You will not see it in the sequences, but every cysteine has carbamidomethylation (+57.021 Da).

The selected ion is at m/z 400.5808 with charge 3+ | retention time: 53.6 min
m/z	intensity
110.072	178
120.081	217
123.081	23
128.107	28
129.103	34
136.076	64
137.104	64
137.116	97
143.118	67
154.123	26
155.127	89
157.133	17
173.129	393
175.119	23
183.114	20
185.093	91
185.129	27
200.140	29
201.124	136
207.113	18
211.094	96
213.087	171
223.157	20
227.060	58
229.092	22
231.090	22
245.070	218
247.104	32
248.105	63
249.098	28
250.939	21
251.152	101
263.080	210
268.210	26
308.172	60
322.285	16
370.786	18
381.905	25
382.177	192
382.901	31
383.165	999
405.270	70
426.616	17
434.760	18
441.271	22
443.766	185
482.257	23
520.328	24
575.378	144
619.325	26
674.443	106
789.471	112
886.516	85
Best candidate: ISIPDVGLHLK[Label:13C(6)15N(2)], 99%
Precursor error: +3.4 ppm; Matched intensity: 35%; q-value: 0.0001; Protein match: Neuroblast differentiation-associated protein AHNAK (AHNAK, Q09666)
Assigned peaks:
110.072 immonium H
137.116 y1-H2O+
155.127 y1+
173.129 a2+
183.114 b2-H2O+
201.124 b2+
268.210 y2+
308.172 int. GLH
405.270 y3+
434.760 y8-H2O++
443.766 y8++
575.378 y5+
674.443 y6+
789.471 y7+
886.516 y8+

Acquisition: Conditions of this sample: organism: Homo sapiens; hepatitis C virus; strain: Huh7.5; material: cell lysate streptavidin pull-down; extract: biotinylated proteins, streptavidin enrichment, in-gel trypsin digest. For digestion, trypsin was used. The fragmentation method was HCD, and the measurements were made on Q Exactive.